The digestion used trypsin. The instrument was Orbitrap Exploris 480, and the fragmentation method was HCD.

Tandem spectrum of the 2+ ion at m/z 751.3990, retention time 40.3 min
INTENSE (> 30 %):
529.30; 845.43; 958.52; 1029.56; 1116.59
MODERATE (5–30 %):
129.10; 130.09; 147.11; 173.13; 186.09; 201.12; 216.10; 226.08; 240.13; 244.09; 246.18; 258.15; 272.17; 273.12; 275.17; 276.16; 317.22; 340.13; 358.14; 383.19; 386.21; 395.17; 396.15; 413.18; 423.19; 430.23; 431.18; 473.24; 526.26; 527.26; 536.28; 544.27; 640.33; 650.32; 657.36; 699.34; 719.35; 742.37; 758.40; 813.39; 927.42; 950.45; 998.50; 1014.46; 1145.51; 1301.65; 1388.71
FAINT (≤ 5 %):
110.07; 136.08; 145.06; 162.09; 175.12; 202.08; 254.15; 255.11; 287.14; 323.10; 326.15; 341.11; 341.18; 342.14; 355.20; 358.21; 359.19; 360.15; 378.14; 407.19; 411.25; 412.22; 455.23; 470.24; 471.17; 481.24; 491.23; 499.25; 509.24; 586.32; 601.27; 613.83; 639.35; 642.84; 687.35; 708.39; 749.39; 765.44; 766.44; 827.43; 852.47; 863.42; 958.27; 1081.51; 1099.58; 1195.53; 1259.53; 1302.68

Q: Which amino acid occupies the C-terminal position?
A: Lysine, symbol K.

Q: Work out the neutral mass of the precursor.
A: 1500.783 Da, obtained as 2 × (m/z − 1.00728).

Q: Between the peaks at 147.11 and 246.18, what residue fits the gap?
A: The separation is 99.07, consistent with valine (V) at residue mass 99.07.

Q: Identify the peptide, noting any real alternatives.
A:
1. LSGQSAISTQPDAVK: 99%

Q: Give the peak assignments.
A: b9+ at 845.43, y11+ at 1116.59, y9+ at 958.52, y5+ at 529.30, y10+ at 1029.56, y7+ at 758.40, b2+ at 201.12, internal SGQ at 273.12, b6+ at 544.27, y1+ at 147.11, b7+ at 657.36, a2+ at 173.13, b4+ at 386.21, b6-H2O+ at 526.26, internal GQ at 186.09, b7-NH3+ at 640.33, b3-H2O+ at 240.13, internal ISTQ at 430.23, y14+ at 1388.71, y3+ at 317.22, y2+ at 246.18, internal PDAV at 383.19, b3+ at 258.15, y1-H2O+ at 129.10, y1-NH3+ at 130.09, b5+ at 473.24, internal QS at 216.10, internal SGQS at 360.15, b7-H2O+ at 639.35, a4+ at 358.21, internal SG at 145.06, internal SGQ-H2O at 255.11, internal SAIS at 359.19, b5-H2O+ at 455.23, y12-H2O++ at 613.83, b9-H2O+ at 827.43, internal QSA at 287.14

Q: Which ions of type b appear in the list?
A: b2, b3, b4, b5, b6, b7 and b9.

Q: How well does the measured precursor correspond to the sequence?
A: From the calculated m/z, 751.3965, an error of +3.4 ppm follows.

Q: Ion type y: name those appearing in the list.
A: y1, y2, y3, y5, y7, y9, y10, y11 and y14.

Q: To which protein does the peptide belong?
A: Microtubule-actin cross-linking factor 1 (Macf1, D3ZHV2), residues 2644 to 2658.